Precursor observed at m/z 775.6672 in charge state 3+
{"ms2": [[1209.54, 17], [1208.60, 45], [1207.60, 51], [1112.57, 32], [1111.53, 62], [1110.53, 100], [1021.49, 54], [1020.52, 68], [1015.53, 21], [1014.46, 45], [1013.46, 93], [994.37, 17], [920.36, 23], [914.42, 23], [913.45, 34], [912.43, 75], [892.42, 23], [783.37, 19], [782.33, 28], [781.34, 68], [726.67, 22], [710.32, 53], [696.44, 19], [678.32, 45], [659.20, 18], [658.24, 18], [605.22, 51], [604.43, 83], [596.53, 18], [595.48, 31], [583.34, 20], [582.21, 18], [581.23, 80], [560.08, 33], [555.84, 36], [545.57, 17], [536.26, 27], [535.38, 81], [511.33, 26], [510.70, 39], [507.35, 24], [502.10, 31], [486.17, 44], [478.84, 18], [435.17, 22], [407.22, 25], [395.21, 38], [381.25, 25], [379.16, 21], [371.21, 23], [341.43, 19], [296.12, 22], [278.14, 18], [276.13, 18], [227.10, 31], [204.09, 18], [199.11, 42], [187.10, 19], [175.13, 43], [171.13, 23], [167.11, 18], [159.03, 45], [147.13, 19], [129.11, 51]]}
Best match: KS(ph)ISHPESGDPPTMAEGEGYR (0.55) or KSIS(ph)HPESGDPPTMAEGEGYR (0.30) or KSISHPES(ph)GDPPTMAEGEGYR (0.10)
The doubt is over which residue is modified.
Source protein: Acyl-coenzyme A thioesterase 11 (Acot11, Q8VHQ9)
Location: 24-44
Organism: Mus musculus
Marked peaks for the leading candidate:
| m/z | ion |
|---|---|
| 175.13 | y1 |
| 395.21 | y3 |
| 581.23 | y5 |
| 710.32 | y6 |
| 781.34 | y7 |
| 912.43 | y8 |
| 1013.46 | y9 |
| 1110.53 | y10 |
| 555.84 | y10++ |
| 1207.60 | y11 |
| 604.43 | y11++ |
| 296.12 | b2 |
| 560.08 | b10++ |
| 994.37 | b19++ |
| 278.14 | b2-H2O |
| 535.38 | b5-H3PO4 |
| 1020.52 | b10-H3PO4 |
| 510.70 | b10-H3PO4++ |
| 658.24 | b13-H3PO4++ |
| 892.42 | b17-H2O++ |
| 381.25 | b7-H3PO4++ or a3 |
| 536.26 | b5-H3PO4 isotope |
| 582.21 | y5 isotope |
| 782.33 | y7 isotope |
| 913.45 | y8 isotope |
| 1014.46 | y9 isotope |
| 1021.49 | b10-H3PO4 isotope |
| 1111.53 | y10 isotope |
| 1208.60 | y11 isotope |

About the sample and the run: The biological material was derived from Mus musculus. Instrument | Orbitrap Fusion Lumos. Fragment m/z values are accurate only to about 0.5.